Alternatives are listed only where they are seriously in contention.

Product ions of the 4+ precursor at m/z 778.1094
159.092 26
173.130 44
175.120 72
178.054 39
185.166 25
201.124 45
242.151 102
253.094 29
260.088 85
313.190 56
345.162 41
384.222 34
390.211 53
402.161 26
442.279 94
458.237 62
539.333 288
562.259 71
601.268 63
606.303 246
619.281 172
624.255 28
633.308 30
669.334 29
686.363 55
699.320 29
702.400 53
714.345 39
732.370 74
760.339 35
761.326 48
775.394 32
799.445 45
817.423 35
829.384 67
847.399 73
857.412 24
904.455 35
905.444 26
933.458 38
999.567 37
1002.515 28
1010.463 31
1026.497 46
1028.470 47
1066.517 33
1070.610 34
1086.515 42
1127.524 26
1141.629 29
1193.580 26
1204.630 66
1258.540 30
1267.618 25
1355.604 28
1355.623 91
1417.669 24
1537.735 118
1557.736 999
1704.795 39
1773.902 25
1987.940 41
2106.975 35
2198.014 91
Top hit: LQAALDDEEAGGRPAMEPGN[Ammonia-loss]GSLDLGGDSAGR [less likely, 35%]; or something unlisted [more likely than not, 65%]
Measured neutral mass: 3108.408 Da
Interpreted peaks:
619.28,y7
242.15,b2
1355.62,y15
260.09,int. GDS
732.37,y8
847.40,y9
175.12,y1
562.26,y6
829.38,y9-H2O
601.27,y13²⁺
313.19,b3
390.21,y4
1086.52,y12-H2O
714.35,y8-H2O
2106.98,y23-H2O
384.22,b4
1127.52,y24²⁺

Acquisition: This sample is of Homo sapiens origin. The protein sample was treated with trypsin for digestion. Spectra from Orbitrap Exploris 480. These are deconvoluted peaks, so an ion of higher charge, the precursor included, can appear at its 1+ m/z.